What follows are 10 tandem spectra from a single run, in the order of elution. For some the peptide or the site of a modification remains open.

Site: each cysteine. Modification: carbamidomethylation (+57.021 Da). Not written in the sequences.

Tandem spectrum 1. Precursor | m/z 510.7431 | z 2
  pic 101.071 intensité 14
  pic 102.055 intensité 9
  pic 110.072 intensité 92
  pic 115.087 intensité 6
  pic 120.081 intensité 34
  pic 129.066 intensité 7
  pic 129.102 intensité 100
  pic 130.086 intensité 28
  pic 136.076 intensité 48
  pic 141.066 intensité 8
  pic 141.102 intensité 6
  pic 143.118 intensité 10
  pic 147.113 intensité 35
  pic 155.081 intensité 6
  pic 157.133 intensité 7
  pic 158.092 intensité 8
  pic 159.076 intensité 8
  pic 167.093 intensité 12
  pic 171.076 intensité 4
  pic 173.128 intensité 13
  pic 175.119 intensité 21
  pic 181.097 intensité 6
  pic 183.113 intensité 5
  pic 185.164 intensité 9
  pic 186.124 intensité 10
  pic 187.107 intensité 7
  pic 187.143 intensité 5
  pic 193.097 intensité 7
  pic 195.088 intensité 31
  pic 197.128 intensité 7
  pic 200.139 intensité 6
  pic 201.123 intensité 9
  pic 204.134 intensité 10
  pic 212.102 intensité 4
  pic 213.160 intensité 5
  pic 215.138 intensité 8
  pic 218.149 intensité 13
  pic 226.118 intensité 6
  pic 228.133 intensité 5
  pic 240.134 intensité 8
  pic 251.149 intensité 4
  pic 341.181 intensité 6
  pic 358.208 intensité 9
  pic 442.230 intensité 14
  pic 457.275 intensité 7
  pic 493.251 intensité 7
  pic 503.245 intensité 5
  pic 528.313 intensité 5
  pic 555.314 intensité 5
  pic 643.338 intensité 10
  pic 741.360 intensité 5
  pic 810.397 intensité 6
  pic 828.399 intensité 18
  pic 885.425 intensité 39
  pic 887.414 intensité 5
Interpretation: no peptide assigned

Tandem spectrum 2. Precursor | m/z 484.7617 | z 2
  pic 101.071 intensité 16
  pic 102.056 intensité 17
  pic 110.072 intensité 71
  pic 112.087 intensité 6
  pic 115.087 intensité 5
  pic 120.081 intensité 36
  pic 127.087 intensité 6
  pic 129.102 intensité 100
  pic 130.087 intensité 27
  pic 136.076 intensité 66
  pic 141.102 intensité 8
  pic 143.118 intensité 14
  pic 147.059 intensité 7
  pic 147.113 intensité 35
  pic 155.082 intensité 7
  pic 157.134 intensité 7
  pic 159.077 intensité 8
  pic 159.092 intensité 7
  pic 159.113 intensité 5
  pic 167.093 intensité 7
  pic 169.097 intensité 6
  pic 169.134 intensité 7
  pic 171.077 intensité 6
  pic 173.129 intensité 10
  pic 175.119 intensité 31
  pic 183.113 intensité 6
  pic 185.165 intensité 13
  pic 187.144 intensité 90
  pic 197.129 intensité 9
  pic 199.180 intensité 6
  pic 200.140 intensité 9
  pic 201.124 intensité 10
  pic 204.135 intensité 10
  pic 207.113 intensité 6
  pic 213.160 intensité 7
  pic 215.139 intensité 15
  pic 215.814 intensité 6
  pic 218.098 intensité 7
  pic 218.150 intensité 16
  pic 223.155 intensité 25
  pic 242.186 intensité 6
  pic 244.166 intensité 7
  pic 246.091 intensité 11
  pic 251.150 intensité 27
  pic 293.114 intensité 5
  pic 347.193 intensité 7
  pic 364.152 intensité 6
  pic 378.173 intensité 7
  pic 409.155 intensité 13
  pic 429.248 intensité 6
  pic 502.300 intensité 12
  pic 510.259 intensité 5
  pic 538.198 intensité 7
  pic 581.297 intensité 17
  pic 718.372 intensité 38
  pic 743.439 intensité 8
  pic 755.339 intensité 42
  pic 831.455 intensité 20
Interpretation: no confident match

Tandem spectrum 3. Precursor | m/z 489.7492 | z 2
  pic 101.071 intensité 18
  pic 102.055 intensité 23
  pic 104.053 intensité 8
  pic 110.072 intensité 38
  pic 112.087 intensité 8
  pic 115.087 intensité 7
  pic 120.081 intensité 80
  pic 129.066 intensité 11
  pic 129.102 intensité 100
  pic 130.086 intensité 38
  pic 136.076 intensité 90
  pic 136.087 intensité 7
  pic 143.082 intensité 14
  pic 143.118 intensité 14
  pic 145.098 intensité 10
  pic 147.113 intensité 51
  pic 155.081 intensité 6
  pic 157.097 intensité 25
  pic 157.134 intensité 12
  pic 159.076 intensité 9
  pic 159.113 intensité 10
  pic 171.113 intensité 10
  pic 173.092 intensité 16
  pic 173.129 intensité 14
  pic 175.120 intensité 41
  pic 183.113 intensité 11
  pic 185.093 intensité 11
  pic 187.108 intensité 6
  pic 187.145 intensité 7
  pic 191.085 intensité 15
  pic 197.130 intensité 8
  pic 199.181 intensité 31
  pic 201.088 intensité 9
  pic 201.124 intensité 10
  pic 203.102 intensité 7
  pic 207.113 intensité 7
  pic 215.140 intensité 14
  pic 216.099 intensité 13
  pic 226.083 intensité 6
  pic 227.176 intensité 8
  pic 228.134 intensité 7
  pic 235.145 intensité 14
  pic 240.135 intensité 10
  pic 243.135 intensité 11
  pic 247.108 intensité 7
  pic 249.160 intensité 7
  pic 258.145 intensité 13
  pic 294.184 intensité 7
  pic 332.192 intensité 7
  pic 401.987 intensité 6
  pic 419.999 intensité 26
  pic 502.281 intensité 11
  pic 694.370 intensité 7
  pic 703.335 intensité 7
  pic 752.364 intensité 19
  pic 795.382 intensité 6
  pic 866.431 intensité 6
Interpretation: no reliable match

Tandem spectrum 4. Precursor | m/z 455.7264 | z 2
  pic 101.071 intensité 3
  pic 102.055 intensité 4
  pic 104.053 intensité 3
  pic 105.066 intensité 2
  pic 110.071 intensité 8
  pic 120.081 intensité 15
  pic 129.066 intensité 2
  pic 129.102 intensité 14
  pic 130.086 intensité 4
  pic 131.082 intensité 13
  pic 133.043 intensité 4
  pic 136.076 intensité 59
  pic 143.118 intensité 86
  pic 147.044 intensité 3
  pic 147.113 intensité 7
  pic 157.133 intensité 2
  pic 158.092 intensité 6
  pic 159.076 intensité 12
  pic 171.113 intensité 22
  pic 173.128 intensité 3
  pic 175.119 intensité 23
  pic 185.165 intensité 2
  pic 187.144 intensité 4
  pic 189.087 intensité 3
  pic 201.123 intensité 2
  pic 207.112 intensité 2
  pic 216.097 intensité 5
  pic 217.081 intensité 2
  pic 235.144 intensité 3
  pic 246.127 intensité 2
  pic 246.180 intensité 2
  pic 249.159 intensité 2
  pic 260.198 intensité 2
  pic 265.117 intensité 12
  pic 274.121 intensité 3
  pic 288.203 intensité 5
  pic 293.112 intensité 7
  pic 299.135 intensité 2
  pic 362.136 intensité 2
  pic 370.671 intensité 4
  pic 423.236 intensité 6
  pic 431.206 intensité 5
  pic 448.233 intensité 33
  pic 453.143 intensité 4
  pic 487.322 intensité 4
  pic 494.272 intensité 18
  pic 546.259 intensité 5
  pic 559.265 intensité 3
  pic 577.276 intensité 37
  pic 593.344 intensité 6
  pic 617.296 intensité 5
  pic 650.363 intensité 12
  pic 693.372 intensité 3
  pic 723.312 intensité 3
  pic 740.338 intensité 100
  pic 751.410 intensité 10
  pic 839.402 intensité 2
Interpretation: AVYECLR (highly likely)
Fragment assignments:
| m/z | ion |
|---|---|
| 102.055 | immonium E |
| 133.043 | immonium C(cam) |
| 136.076 | immonium Y |
| 143.118 | a2 |
| 158.092 | y1-NH3 |
| 171.113 | b2 |
| 175.119 | y1 |
| 246.127 | internal CL-CO |
| 265.117 | internal YE-CO |
| 274.121 | internal CL |
| 288.203 | y2 |
| 293.112 | internal YE |
| 370.671 | y5++ |
| 431.206 | y3-NH3 |
| 448.233 | y3 |
| 453.143 | internal YEC |
| 559.265 | y4-H2O |
| 577.276 | y4 |
| 723.312 | y5-NH3 |
| 740.338 | y5 |
| 839.402 | y6 |

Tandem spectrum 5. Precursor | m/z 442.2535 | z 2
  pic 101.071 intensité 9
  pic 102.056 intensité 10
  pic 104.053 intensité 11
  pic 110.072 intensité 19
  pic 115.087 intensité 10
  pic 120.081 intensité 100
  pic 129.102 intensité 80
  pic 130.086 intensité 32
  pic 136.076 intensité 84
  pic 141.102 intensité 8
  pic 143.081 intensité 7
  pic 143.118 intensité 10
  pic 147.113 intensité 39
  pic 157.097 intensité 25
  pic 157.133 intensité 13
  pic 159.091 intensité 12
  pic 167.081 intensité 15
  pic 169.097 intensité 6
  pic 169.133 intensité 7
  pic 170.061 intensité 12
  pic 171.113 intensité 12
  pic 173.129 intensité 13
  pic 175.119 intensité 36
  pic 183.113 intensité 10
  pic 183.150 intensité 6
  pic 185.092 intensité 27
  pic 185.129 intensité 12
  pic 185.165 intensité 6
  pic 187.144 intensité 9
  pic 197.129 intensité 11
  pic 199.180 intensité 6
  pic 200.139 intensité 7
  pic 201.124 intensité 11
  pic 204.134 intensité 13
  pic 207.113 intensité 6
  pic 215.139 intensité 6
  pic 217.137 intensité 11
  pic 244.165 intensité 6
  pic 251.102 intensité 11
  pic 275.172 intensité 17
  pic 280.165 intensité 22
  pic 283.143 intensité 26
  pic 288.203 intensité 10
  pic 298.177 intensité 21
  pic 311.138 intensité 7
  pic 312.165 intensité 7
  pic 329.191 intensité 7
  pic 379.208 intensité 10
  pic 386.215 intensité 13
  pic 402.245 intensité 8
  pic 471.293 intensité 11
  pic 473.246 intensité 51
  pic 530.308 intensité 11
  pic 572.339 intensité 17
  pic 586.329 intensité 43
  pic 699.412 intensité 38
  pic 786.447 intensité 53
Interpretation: SPLLSPNR (highly likely)
Fragment assignments:
| m/z | ion |
|---|---|
| 157.097 | a2 |
| 167.081 | b2-H2O |
| 175.119 | y1 |
| 185.092 | b2 |
| 280.165 | b3-H2O |
| 298.177 | b3 |
| 386.215 | y3 |
| 473.246 | y4 |
| 586.329 | y5 |
| 699.412 | y6 |

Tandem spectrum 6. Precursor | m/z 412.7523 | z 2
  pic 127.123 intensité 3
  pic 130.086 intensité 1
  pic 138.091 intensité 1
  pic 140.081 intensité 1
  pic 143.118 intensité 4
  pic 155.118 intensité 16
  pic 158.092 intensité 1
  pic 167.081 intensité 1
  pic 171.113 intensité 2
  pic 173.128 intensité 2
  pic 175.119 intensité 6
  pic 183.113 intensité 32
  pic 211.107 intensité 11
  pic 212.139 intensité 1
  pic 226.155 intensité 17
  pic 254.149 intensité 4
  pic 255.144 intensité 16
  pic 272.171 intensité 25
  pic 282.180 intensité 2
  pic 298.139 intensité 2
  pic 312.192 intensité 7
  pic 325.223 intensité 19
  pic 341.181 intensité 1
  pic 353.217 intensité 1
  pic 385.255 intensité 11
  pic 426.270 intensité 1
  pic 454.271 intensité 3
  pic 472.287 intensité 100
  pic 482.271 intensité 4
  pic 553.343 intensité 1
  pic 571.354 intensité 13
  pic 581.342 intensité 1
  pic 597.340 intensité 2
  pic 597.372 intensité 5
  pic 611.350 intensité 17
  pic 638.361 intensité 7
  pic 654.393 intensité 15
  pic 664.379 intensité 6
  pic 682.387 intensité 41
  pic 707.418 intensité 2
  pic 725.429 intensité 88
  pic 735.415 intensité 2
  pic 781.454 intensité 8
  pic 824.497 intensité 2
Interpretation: no confident match

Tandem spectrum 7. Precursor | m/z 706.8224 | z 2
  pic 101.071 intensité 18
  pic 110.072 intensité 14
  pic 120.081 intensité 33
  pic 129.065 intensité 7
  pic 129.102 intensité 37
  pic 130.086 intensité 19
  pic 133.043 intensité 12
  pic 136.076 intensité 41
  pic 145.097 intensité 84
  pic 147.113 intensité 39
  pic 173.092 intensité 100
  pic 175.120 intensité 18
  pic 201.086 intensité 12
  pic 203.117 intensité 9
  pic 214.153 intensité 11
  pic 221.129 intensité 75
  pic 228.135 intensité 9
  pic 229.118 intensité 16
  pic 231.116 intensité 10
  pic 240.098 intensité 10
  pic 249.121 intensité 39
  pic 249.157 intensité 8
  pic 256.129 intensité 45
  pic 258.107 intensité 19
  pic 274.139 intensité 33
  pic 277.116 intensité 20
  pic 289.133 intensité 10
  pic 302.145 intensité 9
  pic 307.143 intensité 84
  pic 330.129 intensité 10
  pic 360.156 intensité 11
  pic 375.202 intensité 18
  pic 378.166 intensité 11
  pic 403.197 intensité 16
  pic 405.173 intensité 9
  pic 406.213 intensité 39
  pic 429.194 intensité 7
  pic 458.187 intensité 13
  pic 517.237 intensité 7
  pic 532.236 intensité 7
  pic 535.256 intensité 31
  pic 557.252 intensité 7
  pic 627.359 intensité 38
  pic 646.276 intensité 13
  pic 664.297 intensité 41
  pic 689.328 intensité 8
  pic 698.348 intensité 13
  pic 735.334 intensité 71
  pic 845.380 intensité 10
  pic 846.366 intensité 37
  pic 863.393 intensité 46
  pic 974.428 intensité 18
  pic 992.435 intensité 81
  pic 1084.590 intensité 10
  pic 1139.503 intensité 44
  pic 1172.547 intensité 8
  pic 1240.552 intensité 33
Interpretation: no reliable match

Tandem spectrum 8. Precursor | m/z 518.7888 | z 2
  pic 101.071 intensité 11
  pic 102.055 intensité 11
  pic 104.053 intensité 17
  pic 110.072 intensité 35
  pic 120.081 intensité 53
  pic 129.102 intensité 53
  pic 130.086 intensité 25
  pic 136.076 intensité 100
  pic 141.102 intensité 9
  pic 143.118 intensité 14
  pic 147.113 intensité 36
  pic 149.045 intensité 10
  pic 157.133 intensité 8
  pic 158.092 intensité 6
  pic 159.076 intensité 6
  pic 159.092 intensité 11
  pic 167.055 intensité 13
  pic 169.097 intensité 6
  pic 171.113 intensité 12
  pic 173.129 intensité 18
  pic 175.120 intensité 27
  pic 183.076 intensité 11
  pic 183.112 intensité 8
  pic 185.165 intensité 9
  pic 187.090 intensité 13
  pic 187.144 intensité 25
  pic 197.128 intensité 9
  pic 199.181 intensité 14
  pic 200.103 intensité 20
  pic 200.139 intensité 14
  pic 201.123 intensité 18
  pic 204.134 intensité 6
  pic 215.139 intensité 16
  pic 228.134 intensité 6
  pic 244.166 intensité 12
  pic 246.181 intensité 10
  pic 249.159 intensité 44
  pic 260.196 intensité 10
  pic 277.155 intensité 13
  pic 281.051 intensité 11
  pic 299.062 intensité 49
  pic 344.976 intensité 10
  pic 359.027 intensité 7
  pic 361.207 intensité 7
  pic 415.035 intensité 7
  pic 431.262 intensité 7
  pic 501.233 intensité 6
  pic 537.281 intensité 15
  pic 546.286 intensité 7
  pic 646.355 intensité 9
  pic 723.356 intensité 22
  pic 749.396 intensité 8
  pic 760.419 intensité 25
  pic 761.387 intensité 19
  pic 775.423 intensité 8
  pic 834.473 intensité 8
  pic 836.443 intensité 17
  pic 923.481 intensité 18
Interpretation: not identified

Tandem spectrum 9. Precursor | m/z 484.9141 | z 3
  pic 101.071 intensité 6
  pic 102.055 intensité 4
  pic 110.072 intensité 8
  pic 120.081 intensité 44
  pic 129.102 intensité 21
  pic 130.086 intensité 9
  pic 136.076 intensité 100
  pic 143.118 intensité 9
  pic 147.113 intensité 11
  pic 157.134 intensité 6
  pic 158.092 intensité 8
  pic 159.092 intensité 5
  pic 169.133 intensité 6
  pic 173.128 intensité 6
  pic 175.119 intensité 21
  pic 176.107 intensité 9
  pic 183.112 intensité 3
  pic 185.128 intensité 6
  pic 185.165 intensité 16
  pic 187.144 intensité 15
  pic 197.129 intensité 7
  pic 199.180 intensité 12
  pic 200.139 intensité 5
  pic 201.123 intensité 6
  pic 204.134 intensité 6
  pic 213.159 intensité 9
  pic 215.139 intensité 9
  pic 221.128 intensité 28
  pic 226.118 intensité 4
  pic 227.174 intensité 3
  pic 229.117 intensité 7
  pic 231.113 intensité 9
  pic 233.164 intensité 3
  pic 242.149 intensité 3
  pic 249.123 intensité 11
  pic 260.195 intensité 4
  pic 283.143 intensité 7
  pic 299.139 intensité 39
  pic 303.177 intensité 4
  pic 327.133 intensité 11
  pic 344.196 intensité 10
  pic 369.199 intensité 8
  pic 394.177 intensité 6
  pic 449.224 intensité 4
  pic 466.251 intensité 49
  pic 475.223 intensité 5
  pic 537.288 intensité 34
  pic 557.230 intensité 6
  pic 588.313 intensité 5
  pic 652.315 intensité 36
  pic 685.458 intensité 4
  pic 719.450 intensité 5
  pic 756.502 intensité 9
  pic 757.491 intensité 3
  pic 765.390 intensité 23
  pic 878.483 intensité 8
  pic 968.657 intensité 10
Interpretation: not identified

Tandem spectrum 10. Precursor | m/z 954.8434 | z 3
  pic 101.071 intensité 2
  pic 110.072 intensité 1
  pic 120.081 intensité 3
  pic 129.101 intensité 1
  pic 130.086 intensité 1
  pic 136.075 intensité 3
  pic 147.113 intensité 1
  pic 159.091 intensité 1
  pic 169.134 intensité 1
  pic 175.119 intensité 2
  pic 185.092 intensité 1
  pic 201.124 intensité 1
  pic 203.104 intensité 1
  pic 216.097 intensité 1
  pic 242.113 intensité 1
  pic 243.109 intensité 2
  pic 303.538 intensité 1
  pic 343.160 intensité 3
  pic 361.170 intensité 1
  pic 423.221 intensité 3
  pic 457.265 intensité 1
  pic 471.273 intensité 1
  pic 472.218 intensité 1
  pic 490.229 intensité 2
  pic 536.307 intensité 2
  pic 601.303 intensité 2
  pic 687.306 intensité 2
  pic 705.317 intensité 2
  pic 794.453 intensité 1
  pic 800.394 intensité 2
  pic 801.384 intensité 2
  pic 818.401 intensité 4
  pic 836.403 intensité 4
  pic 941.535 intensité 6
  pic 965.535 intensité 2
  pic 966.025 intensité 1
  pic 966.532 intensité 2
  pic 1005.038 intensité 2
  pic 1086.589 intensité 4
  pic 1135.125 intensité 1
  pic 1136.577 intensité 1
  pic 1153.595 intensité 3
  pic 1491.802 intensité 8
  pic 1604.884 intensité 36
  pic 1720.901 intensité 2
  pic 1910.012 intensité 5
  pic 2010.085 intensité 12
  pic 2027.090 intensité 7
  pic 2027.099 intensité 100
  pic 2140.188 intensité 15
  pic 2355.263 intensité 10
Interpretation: TTGTFSQLPPLDLPQIPDALRPQSNR (highly likely)
Fragment assignments:
| m/z | ion |
|---|---|
| 101.071 | immonium Q |
| 120.081 | immonium F |
| 175.119 | y1 |
| 185.092 | b2-H2O |
| 203.104 | b2 |
| 216.097 | internal SQ |
| 242.113 | b3-H2O |
| 343.160 | b4-H2O |
| 361.170 | b4 |
| 423.221 | internal PPLD |
| 471.273 | y8++ |
| 490.229 | b5-H2O |
| 536.307 | internal PPLDL |
| 601.303 | y5 |
| 705.317 | b7-H2O |
| 818.401 | b8-H2O |
| 836.403 | b8 |
| 941.535 | y8 |
| 965.535 | y17++ |
| 1005.038 | y18-H2O++ |
| 1136.577 | y10-NH3 |
| 1153.595 | y10 |
| 1491.802 | y13 |
| 1604.884 | y14 |
| 2010.085 | y18-NH3 |
| 2027.099 | y18 |
| 2140.188 | y19 |
| 2355.263 | y21 |

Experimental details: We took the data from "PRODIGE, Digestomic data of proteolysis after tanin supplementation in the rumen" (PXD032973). Sample from Medicago x varia. Cleavage enzyme: trypsin.